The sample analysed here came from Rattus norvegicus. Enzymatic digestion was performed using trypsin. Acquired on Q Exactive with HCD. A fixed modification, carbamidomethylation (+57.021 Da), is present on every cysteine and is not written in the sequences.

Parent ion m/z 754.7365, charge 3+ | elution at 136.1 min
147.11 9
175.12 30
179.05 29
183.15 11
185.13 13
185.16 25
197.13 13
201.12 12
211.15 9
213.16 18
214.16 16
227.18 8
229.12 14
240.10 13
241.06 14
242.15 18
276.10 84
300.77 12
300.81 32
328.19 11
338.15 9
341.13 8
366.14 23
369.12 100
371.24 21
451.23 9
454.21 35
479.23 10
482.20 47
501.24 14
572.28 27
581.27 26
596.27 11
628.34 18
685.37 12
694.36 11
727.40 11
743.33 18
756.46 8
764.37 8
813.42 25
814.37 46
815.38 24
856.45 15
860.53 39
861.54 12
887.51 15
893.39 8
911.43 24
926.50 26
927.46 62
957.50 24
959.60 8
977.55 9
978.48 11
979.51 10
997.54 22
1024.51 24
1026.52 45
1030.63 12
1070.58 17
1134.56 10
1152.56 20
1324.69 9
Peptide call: EALHPDTFIQLALQLAYYR, probability 0.99
Calculated mass: 2261.1845 Da; Matched intensity: 18%; Bonds covered: 11 of 18; From protein: Peroxisomal carnitine O-octanoyltransferase (Crot, P11466); Location: 412-430
Assignments: 175.12 -> y1, 572.28 -> y4, 926.50 -> y7, 813.42 -> y6, 911.43 -> b8, 1024.51 -> b9, 997.54 -> y8, 1152.56 -> b10, 501.24 -> y3, 685.37 -> y5, 1134.56 -> b10-H2O, 451.23 -> b4